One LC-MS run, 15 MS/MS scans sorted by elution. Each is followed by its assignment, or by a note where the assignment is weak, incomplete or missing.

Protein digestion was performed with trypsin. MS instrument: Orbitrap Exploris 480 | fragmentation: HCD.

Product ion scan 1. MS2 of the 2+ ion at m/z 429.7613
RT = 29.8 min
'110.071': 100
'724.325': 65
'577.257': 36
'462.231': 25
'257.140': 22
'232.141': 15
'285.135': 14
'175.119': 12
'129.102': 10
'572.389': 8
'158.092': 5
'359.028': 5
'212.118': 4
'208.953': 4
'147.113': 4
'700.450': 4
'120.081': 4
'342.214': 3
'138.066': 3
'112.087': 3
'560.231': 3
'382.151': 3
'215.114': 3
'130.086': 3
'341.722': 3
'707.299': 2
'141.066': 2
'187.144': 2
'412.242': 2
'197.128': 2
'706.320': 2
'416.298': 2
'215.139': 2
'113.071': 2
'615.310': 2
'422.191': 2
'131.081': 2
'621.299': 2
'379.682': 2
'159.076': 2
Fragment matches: 175.119 y1, 572.389 y5, 158.092 y1-NH3, 700.450 y6, 342.214 y6-NH3++, 112.087 imm. R-NH3, 141.066 b2-H2O, 416.298 y3, 131.081 a2, 159.076 b2
Putative peptide: GTQGVIKR (0.90)
Calculated mass: 857.5083 Da | Mass error: -0.3 ppm

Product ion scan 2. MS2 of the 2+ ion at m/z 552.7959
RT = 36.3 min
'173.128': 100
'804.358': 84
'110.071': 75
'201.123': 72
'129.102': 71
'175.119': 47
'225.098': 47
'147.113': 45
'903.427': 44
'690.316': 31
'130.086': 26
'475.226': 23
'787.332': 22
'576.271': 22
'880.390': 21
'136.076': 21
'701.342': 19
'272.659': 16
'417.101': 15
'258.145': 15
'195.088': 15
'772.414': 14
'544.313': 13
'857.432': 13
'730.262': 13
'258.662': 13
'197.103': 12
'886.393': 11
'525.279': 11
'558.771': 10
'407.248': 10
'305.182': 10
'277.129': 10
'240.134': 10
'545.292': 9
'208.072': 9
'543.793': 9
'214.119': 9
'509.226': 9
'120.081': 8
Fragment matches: 129.102 y1-H2O, 147.113 y1, 130.086 y1-NH3, 701.342 b6, 857.432 b8, 305.182 y3, 543.793 p-H2O++
Putative peptide: LREGMNVGTK (0.90)
Calculated mass: 1103.5757 Da | Mass error: +1.4 ppm

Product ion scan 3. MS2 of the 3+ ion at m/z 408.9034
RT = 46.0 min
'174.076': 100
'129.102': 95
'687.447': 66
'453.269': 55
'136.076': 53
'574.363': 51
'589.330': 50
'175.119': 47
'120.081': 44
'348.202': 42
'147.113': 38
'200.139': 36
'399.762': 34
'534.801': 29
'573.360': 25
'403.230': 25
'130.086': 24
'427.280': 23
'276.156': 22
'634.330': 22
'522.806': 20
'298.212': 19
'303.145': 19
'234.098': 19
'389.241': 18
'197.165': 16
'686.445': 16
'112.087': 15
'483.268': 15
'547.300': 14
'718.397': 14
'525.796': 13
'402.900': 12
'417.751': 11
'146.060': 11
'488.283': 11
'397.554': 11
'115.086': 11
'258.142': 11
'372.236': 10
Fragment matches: 453.269 y8++, 136.076 imm. Y, 175.119 y1, 120.081 imm. F, 573.360 y4-H2O, 403.230 p-NH3+++, 427.280 y3-NH3, 634.330 b6, 522.806 y9-NH3++, 303.145 b2-NH3, 112.087 imm. R-NH3, 547.300 b5, 718.397 y6-NH3, 525.796 b9++, 402.900 p-H2O+++, 417.751 y7++
Putative peptide: YRAVGSFLRR (0.99)
Calculated mass: 1223.6887 Da | Mass error: -0.3 ppm

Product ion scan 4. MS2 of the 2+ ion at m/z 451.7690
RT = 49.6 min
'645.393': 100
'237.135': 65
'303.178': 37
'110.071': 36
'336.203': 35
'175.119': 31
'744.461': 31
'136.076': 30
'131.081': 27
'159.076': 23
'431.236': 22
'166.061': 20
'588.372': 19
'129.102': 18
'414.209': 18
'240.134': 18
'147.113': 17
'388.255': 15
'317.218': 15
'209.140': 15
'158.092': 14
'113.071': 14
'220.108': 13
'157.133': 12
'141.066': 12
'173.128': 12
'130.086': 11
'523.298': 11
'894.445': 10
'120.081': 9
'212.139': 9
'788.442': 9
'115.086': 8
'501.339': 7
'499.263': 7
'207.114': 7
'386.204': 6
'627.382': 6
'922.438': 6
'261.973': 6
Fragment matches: 645.393 y7, 744.461 y8, 131.081 a2, 159.076 b2, 588.372 y6, 129.102 y1-H2O, 240.134 b3-H2O, 147.113 y1, 388.255 y4, 317.218 y3, 141.066 b2-H2O, 130.086 y1-NH3, 501.339 y5, 627.382 y7-H2O
Putative peptide: GTVGSLAGIK (0.99)
Calculated mass: 901.5233 Da | Mass error: +0.2 ppm
Probable second peptide in the scan: VHVYAGETRPFLQGAR, charge 4, m/z 450.99; its peaks: 175.119 y1, 237.135 b2, 303.178 y3, 336.203 b3, 431.236 y4, 499.263 b4, 788.442 y7

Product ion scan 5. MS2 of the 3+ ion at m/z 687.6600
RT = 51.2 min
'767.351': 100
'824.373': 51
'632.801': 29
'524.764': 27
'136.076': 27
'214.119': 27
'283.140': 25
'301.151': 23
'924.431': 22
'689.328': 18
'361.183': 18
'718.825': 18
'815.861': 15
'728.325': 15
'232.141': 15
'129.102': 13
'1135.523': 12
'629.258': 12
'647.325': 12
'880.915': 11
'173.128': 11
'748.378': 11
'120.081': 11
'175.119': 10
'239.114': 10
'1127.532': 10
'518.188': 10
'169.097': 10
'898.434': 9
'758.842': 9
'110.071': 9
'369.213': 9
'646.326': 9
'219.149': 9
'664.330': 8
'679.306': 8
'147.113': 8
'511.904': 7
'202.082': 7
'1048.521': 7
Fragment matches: 767.351 y14++, 824.373 y15++, 632.801 y11++, 524.764 y9++, 214.119 b2, 283.140 b3-H2O, 301.151 b3, 924.431 y17++, 361.183 y3, 718.825 y13++, 815.861 y15-NH3++, 232.141 y2, 880.915 y16++, 175.119 y1, 898.434 b9, 758.842 y14-NH3++, 202.082 NS internal, 1048.521 y9
Putative peptide: VNSINPGDTDTAMLRDEGR (0.99)
Calculated mass: 2059.9593 Da | Mass error: -0.5 ppm

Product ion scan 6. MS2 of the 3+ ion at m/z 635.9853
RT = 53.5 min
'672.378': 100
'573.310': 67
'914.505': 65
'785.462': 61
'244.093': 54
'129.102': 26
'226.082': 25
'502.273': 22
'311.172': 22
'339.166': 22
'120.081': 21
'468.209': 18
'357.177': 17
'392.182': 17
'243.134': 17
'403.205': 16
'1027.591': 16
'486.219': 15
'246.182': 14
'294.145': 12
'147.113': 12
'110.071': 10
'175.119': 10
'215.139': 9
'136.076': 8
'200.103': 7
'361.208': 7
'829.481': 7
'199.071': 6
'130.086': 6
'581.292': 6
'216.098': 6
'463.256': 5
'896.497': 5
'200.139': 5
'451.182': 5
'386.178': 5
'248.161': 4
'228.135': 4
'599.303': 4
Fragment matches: 129.102 y1-H2O, 120.081 imm. F, 147.113 y1, 130.086 y1-NH3, 248.161 y2
Putative peptide: FPSIKNEQDEEVELTK (0.60)
Probable second peptide in the scan: ENIEIVAVNNR, charge 2, m/z 635.84; its peaks: 175.119 y1, 244.093 b2, 357.177 b3, 403.205 y3, 486.219 b4, 502.273 y4, 573.310 y5, 599.303 b5, 672.378 y6, 785.462 y7, 914.505 y8, 1027.591 y9

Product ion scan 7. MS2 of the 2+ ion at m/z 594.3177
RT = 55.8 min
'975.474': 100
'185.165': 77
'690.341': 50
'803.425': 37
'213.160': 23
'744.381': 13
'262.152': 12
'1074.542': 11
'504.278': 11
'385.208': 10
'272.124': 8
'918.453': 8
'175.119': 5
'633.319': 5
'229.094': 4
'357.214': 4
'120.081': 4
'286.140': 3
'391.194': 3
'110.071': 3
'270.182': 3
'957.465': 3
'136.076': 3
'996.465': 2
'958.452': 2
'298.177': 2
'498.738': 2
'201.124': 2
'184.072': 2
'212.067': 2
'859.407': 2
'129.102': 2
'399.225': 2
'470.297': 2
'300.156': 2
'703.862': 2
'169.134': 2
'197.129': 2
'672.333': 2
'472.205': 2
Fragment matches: 975.474 y9, 185.165 a2, 690.341 y6, 803.425 y7, 213.160 b2, 262.152 y2, 1074.542 y10, 504.278 y4, 385.208 b4, 272.124 VGD internal, 918.453 y8, 175.119 y1, 633.319 y5, 357.214 a4, 286.140 GDI internal, 391.194 y3, 270.182 b3, 957.465 y9-H2O, 958.452 y9-NH3, 300.156 IGE internal, 672.333 y6-H2O
Putative peptide: LVGDIGELESR (0.99)
Calculated mass: 1186.6194 Da | Mass error: +1.2 ppm

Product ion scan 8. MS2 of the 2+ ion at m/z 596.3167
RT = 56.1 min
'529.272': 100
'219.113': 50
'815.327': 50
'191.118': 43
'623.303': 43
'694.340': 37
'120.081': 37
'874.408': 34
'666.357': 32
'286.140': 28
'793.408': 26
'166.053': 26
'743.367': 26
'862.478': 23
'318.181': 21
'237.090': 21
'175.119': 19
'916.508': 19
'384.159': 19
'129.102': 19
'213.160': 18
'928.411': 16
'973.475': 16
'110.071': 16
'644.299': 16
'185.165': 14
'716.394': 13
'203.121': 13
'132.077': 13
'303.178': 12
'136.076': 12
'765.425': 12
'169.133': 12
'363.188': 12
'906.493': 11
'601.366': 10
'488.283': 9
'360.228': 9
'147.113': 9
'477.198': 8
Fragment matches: 623.303 y5, 694.340 y6, 286.140 b3, 793.408 y7, 129.102 y1-H2O, 136.076 imm. Y, 363.188 y3, 906.493 y8, 147.113 y1
Putative peptide: GDILVAPYTDK (0.99)
Calculated mass: 1190.6183 Da | Mass error: +0.5 ppm

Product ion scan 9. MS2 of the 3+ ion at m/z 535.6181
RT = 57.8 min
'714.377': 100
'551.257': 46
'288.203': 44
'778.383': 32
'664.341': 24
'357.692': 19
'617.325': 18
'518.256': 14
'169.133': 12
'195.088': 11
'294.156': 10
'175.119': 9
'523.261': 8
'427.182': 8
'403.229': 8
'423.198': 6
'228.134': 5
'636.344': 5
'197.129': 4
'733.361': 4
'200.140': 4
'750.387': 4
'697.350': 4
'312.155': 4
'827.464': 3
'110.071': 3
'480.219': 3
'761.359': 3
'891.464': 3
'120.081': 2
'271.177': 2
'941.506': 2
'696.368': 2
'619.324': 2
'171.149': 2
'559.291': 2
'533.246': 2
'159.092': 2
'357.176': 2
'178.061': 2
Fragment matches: 714.377 y6, 551.257 b6, 288.203 y2, 778.383 b8, 664.341 b7, 357.692 y6++, 617.325 y5, 518.256 y4, 169.133 PV-CO internal, 195.088 b2, 294.156 b3, 175.119 y1, 523.261 a6, 427.182 PVDD internal, 403.229 y3, 423.198 b4, 228.134 IN internal, 636.344 a7, 197.129 PV internal, 200.140 IN-CO internal, 750.387 a8, 697.350 y6-NH3, 312.155 PVD internal, 827.464 y7, 110.071 imm. H, 480.219 b5, 761.359 b8-NH3, 891.464 b9, 271.177 y2-NH3, 941.506 y8, 696.368 y6-H2O, 533.246 b6-H2O, 357.176 VEGA internal
Putative peptide: GHVEGAINIPVDDLR (0.99)
Calculated mass: 1603.8318 Da | Mass error: +0.4 ppm

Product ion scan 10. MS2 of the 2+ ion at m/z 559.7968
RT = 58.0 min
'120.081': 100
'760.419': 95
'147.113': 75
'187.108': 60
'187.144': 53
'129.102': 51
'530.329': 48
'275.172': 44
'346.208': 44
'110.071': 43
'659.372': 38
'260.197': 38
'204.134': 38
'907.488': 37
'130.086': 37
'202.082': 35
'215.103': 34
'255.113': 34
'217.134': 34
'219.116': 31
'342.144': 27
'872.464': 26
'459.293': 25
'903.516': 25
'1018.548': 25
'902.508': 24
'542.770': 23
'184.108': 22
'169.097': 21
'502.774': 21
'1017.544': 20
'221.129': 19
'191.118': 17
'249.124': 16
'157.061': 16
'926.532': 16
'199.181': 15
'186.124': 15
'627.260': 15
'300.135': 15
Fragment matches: 120.081 imm. F, 760.419 y8, 147.113 y1, 187.108 y2-NH3, 129.102 y1-H2O, 530.329 y6, 275.172 y3, 346.208 y4, 659.372 y7, 204.134 y2, 907.488 y9, 130.086 y1-NH3, 342.144 b3-NH3, 459.293 y5, 184.108 a2, 502.774 y10++, 221.129 FT-CO internal, 249.124 FT internal, 186.124 y2-H2O
Putative peptide: NPFTEALAAGK (0.99)
Calculated mass: 1117.5768 Da | Mass error: +2.0 ppm

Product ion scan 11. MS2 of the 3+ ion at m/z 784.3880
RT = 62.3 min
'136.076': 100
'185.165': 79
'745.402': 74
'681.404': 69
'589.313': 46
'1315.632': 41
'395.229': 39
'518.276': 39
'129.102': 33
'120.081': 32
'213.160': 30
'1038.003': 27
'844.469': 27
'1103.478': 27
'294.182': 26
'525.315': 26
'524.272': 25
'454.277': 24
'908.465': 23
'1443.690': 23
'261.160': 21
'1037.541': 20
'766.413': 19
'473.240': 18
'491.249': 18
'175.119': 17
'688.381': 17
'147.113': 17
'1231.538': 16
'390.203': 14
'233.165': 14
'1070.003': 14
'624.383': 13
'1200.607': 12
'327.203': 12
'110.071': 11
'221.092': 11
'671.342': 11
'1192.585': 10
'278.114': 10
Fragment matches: 136.076 imm. Y, 185.165 a2, 745.402 y7, 681.404 y7-CH4SO, 589.313 y5, 1315.632 b10, 518.276 y4, 213.160 b2, 1038.003 y17-CH4SO++, 844.469 y8-CH4SO, 525.315 y5-CH4SO, 454.277 y4-CH4SO, 908.465 y8, 1443.690 b11, 1037.541 b8, 473.240 b4-NH3, 175.119 y1, 688.381 y6, 1070.003 y17++, 624.383 y6-CH4SO, 1200.607 b9, 327.203 b3, 221.092 YG internal, 278.114 NY internal
Putative peptide: VINYLRDYYDQYGVAPM[+15.9949]VR (0.99)
Calculated mass: 2350.1416 Da | Mass error: +0.2 ppm

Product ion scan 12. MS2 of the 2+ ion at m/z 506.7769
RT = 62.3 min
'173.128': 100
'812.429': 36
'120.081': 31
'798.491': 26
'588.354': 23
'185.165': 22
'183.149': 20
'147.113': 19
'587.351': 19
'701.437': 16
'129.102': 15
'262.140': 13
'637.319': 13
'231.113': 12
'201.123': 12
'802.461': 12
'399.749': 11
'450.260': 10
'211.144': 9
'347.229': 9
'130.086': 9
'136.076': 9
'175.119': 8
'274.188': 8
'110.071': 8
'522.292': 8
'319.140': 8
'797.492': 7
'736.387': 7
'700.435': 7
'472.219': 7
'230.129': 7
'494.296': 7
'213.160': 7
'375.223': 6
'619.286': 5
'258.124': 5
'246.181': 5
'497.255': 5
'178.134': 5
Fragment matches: 173.128 a2, 812.429 y7, 120.081 imm. F, 147.113 y1, 129.102 y1-H2O, 201.123 b2, 347.229 y3, 130.086 y1-NH3, 319.140 GNF internal, 494.296 y4, 246.181 y2
Putative peptide: SLGNFFTVK (0.99)
Calculated mass: 1011.5389 Da | Mass error: +0.3 ppm

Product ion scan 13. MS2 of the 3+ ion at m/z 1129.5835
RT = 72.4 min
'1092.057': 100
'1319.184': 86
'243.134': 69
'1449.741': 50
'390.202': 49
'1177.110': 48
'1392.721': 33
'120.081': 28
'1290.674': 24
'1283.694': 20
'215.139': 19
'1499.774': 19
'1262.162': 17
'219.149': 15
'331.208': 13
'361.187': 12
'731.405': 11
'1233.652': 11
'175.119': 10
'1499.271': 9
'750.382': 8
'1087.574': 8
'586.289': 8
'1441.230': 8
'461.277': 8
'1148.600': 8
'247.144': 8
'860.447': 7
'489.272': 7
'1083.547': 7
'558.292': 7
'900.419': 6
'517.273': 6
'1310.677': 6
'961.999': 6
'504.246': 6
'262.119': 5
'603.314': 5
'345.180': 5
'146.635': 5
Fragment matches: 1092.057 y19++, 1319.184 y25++, 243.134 b2, 1449.741 y27++, 390.202 b3, 1177.110 y21++, 1392.721 y26++, 120.081 imm. F, 1290.674 y24++, 1283.694 y12, 215.139 a2, 1499.774 y28++ M+1, 1262.162 y23++, 219.149 FV-CO internal, 331.208 y3, 361.187 FVN internal, 731.405 y7, 1233.652 y22++, 175.119 y1, 1499.271 y28++, 750.382 b6, 1087.574 y10, 586.289 b5-NH3, 1441.230 y27-NH3++, 461.277 a4, 1148.600 y20++, 247.144 FV internal, 860.447 y8, 489.272 b4, 1083.547 y19-NH3++, 517.273 y5, 1310.677 y25-NH3++, 961.999 y17++, 262.119 NF internal, 603.314 b5
Putative peptide: LEFVNFGGGIGIPYRPEQEPVNLETIGEGVR (0.99)
Calculated mass: 3385.7307 Da | Mass error: -0.6 ppm

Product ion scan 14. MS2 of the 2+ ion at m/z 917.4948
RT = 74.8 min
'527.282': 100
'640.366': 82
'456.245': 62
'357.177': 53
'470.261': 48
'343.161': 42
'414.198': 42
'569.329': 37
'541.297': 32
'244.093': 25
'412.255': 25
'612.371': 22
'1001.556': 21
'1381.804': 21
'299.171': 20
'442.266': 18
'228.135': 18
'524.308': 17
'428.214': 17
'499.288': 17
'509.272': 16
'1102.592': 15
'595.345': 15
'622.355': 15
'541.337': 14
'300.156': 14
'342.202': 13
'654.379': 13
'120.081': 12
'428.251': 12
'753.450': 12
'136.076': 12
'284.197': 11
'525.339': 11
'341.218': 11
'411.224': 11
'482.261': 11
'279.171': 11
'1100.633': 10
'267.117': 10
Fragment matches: 1001.556 y9, 1381.804 y13, 136.076 imm. Y, 1100.633 y10, 267.117 a2
Putative peptide: YMGTPALVVEILSPSTR (0.60)

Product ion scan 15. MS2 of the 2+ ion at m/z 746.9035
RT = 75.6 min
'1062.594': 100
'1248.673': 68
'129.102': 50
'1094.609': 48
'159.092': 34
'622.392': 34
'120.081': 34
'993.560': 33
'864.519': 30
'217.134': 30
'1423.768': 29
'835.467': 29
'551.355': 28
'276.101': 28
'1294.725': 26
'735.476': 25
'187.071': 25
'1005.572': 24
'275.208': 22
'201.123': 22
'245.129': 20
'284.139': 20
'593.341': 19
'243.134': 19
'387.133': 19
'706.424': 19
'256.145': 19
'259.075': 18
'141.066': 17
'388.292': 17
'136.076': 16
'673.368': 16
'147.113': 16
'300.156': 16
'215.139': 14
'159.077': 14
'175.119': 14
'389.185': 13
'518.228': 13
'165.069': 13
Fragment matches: 1062.594 y10, 1248.673 y11, 159.092 imm. W, 120.081 imm. F, 217.134 a2, 835.467 y7, 1005.572 y9, 245.129 b2, 593.341 y5, 706.424 y6, 673.368 y12++, 175.119 y1
Putative peptide: FPWGGIELGFTLR (0.99)
Calculated mass: 1491.7874 Da | Mass error: +3.4 ppm
Probable second peptide in the scan: ADLEM[+15.9949]QIESLTEELAYLKK, charge 3, m/z 747.38; its peaks: 147.113 y1, 187.071 b2, 275.208 y2, 300.156 b3, 388.292 y3, 551.355 y4, 622.392 y5, 735.476 y6, 864.519 y7, 993.560 y8, 1094.609 y9, 1294.725 y11, 1423.768 y12